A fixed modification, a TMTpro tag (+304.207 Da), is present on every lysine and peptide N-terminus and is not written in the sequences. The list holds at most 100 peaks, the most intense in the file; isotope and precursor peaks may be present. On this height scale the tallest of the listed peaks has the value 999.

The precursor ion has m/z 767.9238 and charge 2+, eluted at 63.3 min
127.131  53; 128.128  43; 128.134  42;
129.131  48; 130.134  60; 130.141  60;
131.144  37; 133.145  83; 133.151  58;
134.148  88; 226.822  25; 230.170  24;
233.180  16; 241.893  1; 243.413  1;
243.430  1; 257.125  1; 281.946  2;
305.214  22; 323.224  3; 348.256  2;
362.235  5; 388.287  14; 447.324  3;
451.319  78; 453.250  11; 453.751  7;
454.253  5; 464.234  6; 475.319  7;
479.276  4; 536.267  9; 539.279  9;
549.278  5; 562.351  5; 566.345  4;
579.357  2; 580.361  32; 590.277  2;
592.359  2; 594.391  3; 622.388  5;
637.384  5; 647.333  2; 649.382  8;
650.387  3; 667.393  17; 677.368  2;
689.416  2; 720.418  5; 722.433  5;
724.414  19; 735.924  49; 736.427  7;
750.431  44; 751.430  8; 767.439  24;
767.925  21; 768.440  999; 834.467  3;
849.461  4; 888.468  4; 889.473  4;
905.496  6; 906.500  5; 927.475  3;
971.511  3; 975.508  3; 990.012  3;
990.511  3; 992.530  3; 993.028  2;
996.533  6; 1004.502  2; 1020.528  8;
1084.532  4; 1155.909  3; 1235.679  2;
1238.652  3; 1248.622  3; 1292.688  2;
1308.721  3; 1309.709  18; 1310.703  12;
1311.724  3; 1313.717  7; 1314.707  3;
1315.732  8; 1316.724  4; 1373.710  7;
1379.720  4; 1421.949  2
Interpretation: GLFEM[Oxidation]ADK
Probability: 0.99
Next best: nothing close
PTMs: oxidation on M5
Elemental formula: C56[13C]14H113N11[15N]4O20S
Calculated monoisotopic mass: 1533.8358 Da
Error: -1.8 ppm
From protein: Nitrogen fixation specific regulatory protein NifA (nifA, Q6MRD2)
Residues: 304-311
Observed mass: 1533.833 Da
Order not fixed by the main ion series: E4-M5
Fragment annotation:
| m/z | ion |
|---|---|
| 134.148 | reporter |
| 133.145 | reporter |
| 451.319 | y1 |
| 130.141 | reporter |
| 130.134 | reporter |
| 133.151 | reporter |
| 127.131 | reporter |
| 735.924 | precursor-CH4SO++ |
| 129.131 | reporter |
| 128.128 | reporter |
| 128.134 | reporter |
| 131.144 | reporter |
| 305.214 | tag ion |
| 767.925 | precursor++ |
| 1020.528 | b7-CH4SO |
| 475.319 | b2 |
| 736.427 | precursor-CH4SO++ isotope |
| 996.533 | y6-CH4SO |
| 637.384 | y3 |
| 362.235 | b1 |
| 622.388 | b3 |
| 720.418 | y4-CH4SO |
| 566.345 | y2 |
| 849.461 | y5-CH4SO |
| 1084.532 | b7 |
| 594.391 | a3 |
| 834.467 | b5-CH4SO |
| 447.324 | a2 |

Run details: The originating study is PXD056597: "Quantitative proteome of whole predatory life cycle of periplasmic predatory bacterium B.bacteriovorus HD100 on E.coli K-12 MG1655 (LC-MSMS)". Derived from Bdellovibrio bacteriovorus HD100. Cleaved with trypsin. The measurements were made on Orbitrap Fusion Lumos.